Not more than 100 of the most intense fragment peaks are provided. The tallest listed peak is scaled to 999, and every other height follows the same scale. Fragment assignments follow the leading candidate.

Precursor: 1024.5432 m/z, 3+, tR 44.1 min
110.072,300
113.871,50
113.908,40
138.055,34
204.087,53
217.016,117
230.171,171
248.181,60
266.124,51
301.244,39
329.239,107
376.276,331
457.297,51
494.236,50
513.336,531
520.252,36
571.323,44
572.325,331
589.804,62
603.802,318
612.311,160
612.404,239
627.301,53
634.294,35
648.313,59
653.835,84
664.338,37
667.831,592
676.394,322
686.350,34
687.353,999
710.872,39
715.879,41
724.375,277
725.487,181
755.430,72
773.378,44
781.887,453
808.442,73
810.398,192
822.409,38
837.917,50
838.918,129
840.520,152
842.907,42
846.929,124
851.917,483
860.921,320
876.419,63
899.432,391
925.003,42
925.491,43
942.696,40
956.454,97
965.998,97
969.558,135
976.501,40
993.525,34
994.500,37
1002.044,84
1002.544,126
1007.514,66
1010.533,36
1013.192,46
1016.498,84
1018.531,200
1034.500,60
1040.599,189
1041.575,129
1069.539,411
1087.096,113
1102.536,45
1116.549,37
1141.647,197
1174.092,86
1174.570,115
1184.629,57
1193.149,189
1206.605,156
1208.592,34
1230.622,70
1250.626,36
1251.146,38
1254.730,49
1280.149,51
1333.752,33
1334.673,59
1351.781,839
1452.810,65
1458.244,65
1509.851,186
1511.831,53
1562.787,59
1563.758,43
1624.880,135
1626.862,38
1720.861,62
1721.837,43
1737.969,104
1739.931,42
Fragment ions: 376.276 [y1 +K(tmt)], 513.336 [y2 +H], 612.404 [y3 +V], 725.487 [y4 +I], 840.520 [y5 +D], 969.558 [y6 +E], 1040.599 [y7 +A], 1141.647 [y8 +T], 571.323 [y8^2], 1254.730 [y9 +L], 1351.781 [y10 +P], 676.394 [y10^2], 1509.851 [y12 +GT], 755.430 [y12^2], 1624.880 [y13 +D], 1737.969 [y14 +L], 1002.044 [y16^2 +HQ], 1087.096 [y18^2 +GL], 1193.149 [y20^2 +PD], 329.239 [b1 +(tmt)-V], 457.297 [b2 +Q], 572.325 [b3 +D], 687.353 [b4 +D], 899.432 [b6 +PD], 956.454 [b7 +G], 1069.539 [b8 +L], 1206.605 [b9 +H], 603.802 [b9^2], 667.831 [b10^2 +Q], 724.375 [b11^2 +L], 781.887 [b12^2 +D], 810.398 [b13^2 +G], 860.921 [b14^2 +T], 965.998 [b16^2 +PL], 1116.549 [b19^2 +TAE], 1230.622 [b21^2 +DI], 1280.149 [b22^2 +V], 925.003 [y15-NH3^2], 993.525 [y16-NH3^2], 1184.629 [y20-NH3^2], 773.378 [b12-NH3^2], 851.917 [b14-H2O^2], 1007.514 [b17-H2O^2], 301.244 [a1], 1018.531 [parent-H2O^3], 266.124 [int HQ], 494.236 [int HQLD], 520.252 [int PDGLH], 627.301 [int PLTAED], 648.313 [int PDGLHQ], 110.072 [imm(H)], 230.171 [tag ion], 1002.544 [y16^2 isotope]
Leading candidate: (tmt)-VQDDPDGLHQLDGTPLTAEDIVHK(tmt) (99%)
Modified residues: a TMT 6/10/11-plex tag on the N-terminus and a TMT 6/10/11-plex tag on K24 | Calculated monoisotopic mass: 3070.5977 Da | Explained intensity: 80% | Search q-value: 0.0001

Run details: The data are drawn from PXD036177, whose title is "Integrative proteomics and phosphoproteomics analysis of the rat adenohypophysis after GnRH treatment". In terms of species, the sample is from Rattus norvegicus. Recorded for this sample: material: adenohypophysis; multiplexed conditions: negative control and GnRH (gonadorelin) treated. The protease used was trypsin. These are HCD spectra acquired on Q Exactive HF.